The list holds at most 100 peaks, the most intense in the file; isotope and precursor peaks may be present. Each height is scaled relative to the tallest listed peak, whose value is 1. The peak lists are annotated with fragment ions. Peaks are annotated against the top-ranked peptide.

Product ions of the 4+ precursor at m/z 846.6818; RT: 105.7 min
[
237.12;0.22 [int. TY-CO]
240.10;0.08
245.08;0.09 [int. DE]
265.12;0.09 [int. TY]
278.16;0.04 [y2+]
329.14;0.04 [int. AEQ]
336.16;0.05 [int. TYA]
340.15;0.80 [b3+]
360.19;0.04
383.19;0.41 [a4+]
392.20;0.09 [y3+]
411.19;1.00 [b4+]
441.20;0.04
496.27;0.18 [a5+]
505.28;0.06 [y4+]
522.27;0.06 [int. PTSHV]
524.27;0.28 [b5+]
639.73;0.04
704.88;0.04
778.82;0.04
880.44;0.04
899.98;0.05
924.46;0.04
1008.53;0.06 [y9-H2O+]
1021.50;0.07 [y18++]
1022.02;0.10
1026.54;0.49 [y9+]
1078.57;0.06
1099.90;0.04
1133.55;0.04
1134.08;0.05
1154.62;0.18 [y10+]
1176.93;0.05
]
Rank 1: [Gln->pyro-Glu]-QLDAIITYAEQLDELDTTNVKPTSHVLNMK (prob. 90%)
Chemical formula: C148H239N37O51S | Precursor error: +0.4 ppm | Share of listed intensity explained: 85% | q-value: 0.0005 | Protein: Aspartyl/glutamyl-tRNA(Asn/Gln) amidotransferase subunit C (gatC, A0A0B6AH07) | Location: 31-60 | Precursor neutral mass: 3382.698 Da

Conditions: Species sampled: Priestia megaterium NBRC 15308 = ATCC 14581. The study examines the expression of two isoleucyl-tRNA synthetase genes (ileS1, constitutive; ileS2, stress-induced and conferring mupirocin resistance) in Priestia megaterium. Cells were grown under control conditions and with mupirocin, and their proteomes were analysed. Sample conditions: strain: NBRC 15308 (ATCC 14581). Digestion was done with trypsin. Acquired on Q Exactive.